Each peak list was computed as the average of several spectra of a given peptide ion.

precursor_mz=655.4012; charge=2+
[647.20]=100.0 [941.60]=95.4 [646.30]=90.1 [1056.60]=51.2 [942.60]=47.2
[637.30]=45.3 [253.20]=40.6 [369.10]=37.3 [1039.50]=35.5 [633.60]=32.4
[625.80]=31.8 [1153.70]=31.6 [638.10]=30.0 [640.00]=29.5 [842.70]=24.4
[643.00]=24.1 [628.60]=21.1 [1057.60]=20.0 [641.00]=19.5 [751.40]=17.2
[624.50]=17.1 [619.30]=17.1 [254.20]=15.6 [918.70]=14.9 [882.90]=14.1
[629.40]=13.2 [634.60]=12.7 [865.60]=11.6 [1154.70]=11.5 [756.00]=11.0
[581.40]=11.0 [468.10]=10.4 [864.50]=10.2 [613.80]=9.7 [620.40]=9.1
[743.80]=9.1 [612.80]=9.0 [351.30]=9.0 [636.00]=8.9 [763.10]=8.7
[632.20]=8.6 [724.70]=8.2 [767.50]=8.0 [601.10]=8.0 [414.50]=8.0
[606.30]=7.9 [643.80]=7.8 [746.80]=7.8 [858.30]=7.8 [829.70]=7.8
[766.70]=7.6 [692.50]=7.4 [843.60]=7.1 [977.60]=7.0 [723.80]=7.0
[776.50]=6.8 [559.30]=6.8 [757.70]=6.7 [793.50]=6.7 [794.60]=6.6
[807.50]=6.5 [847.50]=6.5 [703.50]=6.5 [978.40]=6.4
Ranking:
* RPDVLAVLLTGR (almost certain)
Elemental formula: C58H104N18O16
Theoretical neutral mass: 1308.7878 Da
Explained intensity: 46%
Bond coverage: 8 of 11
Protein: Uncharacterized protein C4.02c (SPBC4.02c, Q9USS8)
Species: Schizosaccharomyces pombe
Order not shown by the fragments: A6-V7, T10-R12
Peak labels: 559.30 -> y5; 941.60 -> y9; 1056.60 -> y10 +D; 1153.70 -> y11 +P; 369.10 -> b3 +RPD; 468.10 -> b4 +V; 581.40 -> b5 +L; 751.40 -> b7 +AV; 864.50 -> b8 +L; 977.60 -> b9 +L; 351.30 -> b3-H2O; 847.50 -> b8-NH3; 646.30 -> prec-H2O^2; 647.20 -> prec-NH3^2; 942.60 -> y9 isotope; 1057.60 -> y10 isotope; 1154.70 -> y11 isotope

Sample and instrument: The sample originates from Schizosaccharomyces pombe. MS2 fragmentation method: CID. MS2 resolution: low (0.5 m/z tolerance).